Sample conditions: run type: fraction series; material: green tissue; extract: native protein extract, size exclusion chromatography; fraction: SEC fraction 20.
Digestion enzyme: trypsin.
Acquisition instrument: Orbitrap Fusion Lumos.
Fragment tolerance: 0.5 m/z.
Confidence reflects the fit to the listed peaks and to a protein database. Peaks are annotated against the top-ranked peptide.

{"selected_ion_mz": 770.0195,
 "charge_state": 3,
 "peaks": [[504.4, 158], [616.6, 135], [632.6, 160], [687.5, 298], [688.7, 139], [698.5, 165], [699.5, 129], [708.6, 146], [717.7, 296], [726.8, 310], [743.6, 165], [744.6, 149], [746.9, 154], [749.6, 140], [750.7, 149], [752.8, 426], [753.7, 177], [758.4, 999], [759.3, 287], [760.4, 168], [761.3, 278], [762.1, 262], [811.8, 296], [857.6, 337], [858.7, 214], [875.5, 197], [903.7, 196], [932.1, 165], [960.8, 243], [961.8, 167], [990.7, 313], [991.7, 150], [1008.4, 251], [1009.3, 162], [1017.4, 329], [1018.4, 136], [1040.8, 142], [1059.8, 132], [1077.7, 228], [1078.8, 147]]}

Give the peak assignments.
y4 (504.4), y5 (632.6), y7 (875.5), y8 (990.7), y9 (1077.7), y13++ (726.8), y15++ (811.8), b5 (687.5), b7 (857.6), b11++ (616.6), b17++ (960.8), b18++ (1017.4), b13-H2O++ (708.6), b13++ or y13-H2O++ (717.7), b5 13C (688.7), b7 13C (858.7), y8 13C (991.7), y9 13C (1078.8)

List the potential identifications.
TDRWQGLGTDTSDDQQDITR - very strong